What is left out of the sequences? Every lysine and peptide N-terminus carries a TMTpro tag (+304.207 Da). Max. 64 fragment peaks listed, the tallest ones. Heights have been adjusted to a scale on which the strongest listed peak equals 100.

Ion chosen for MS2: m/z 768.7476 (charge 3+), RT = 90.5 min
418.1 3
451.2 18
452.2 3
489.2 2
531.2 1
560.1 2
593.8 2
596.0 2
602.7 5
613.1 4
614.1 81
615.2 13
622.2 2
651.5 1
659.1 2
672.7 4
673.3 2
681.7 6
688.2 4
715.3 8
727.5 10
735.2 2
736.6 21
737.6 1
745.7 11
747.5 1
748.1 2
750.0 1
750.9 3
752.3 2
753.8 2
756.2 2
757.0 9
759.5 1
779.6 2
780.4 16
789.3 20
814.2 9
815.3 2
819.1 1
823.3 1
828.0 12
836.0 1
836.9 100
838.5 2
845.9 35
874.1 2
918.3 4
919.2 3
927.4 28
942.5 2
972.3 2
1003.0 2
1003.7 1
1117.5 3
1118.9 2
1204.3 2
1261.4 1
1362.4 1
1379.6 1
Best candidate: LAAQGEENSGTQSIYK (confidence 99%)
PTMs: only the fixed ones; Molecular formula: C87[13C]14H164N22[15N]4O34; Monoisotopic mass: 2303.2254 Da; Bonds covered: 10 of 15; Observed mass: 2303.221 Da
Interpreted peaks: 418.1 (b1), 451.2 (y1), 452.2 (y1 M+1), 560.1 (b3), 602.7 (b9++), 614.1 (y2), 615.2 (y2 M+1), 672.7 (b11-H2O++), 681.7 (b11++), 688.2 (b4), 727.5 (y3), 736.6 (b12-H2O++), 745.7 (b12++), 780.4 (y11++ or b13-H2O++), 789.3 (b13++), 814.2 (y4), 815.3 (y4 M+1), 836.9 (b14-H2O++), 845.9 (b14++), 918.3 (b15-H2O++), 927.4 (b15++), 942.5 (y5), 1117.5 (b8)

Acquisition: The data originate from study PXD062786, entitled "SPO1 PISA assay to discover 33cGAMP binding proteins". The biological material was derived from Bacillus phage SPO1. Infected lysate plus ligand (200 µM) heated 48–58 °C; soluble fraction reduced, alkylated, precipitated, trypsin/LysC digested, TMTpro 16-plex labelled, pooled, high-pH fractionated (6); Orbitrap Eclipse with FAIMS, 180-min nanoLC, SPS-MS3 quantification. The enzyme used for digestion was trypsin. Acquisition details: instrument Orbitrap Eclipse, fragmentation CID. Fragment m/z values are accurate only to about 0.5.